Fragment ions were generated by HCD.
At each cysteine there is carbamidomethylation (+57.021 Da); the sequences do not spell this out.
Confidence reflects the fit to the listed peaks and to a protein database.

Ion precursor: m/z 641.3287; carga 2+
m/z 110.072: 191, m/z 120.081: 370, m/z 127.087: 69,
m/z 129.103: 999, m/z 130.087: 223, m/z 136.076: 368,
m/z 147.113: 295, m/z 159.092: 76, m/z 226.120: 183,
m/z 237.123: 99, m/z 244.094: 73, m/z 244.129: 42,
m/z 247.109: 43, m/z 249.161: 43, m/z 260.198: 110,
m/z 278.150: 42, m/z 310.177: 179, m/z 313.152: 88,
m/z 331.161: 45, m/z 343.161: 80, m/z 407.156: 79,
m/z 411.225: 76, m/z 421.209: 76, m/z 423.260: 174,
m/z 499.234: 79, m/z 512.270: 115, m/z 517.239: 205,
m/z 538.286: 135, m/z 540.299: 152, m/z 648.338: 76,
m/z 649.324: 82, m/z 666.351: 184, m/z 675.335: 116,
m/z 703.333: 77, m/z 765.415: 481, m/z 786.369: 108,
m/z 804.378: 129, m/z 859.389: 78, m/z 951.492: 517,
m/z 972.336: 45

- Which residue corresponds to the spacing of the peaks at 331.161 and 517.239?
  A residue mass of 186.079, that of tryptophan (W), matches the observed gap of 186.078.

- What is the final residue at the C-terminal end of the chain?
  Lysine (K)

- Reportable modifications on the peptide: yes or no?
  No modifications to list.

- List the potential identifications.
  SDKWVQDYIK
Certainty: 0.99

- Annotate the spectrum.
  129.103 = y1-H2O+; 130.087 = y1-NH3+; 136.076 = immonium Y; 147.113 = y1+; 159.092 = immonium W; 244.094 = QD internal; 244.129 = DK internal; 260.198 = y2+; 313.152 = b3-H2O+; 331.161 = b3+; 343.161 = VQD internal; 407.156 = QDY internal; 423.260 = y3+; 499.234 = b4-H2O+; 517.239 = b4+; 538.286 = y4+; 540.299 = y8++; 648.338 = y5-H2O+; 649.324 = y5-NH3+; 666.351 = y5+; 765.415 = y6+; 859.389 = b7+; 951.492 = y7+

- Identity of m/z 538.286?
  The signal at m/z 538.286 is annotated y4+: the last 4 residues (DYIK), charge 1+.

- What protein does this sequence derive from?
  C-C motif chemokine 14 (CCL14, Q16627), residues 79 to 88.

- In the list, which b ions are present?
  b3, b4 and b7.